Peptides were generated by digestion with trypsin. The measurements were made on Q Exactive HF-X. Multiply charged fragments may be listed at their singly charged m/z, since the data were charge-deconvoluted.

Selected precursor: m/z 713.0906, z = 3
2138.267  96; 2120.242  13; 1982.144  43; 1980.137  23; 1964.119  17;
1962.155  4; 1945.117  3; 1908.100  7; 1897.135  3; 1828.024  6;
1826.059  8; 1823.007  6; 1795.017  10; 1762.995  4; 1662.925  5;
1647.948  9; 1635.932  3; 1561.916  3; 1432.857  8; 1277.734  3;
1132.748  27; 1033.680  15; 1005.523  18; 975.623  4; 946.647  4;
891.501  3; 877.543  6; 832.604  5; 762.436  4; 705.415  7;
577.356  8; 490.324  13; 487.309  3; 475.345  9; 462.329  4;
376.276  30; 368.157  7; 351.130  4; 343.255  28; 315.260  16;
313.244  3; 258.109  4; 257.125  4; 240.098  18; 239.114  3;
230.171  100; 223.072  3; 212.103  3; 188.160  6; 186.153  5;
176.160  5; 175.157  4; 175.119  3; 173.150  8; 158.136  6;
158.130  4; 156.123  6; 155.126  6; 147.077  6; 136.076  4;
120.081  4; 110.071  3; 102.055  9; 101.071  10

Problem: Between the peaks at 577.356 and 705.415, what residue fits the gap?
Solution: The residue mass of glutamine (Q) is 128.059, which matches the gap of 128.059.

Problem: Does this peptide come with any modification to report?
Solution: Yes, the peptide has a TMT 6/10/11-plex tag on the N-terminus, a TMT 6/10/11-plex tag on K11 and a TMT 6/10/11-plex tag on K13.

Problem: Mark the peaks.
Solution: 376.276: y1, 475.345: y2, 832.604: y3, 946.647: y4, 1033.680: y5, 1132.748: y6, 1432.857: y9, 1647.948: y11, 1795.017: y12, 343.255: b1, 490.324: b2, 577.356: b3, 705.415: b4, 762.436: b5, 1005.523: b7, 1662.925: b11, 315.260: a1, 462.329: a2, 101.071: immonium Q, 120.081: immonium F, 230.171: whole tag

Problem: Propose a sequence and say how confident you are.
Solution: (+229.16)-LFSQGQDVSNK(+229.16)VK(+229.16)
ID confidence: 99%
Close rivals: none close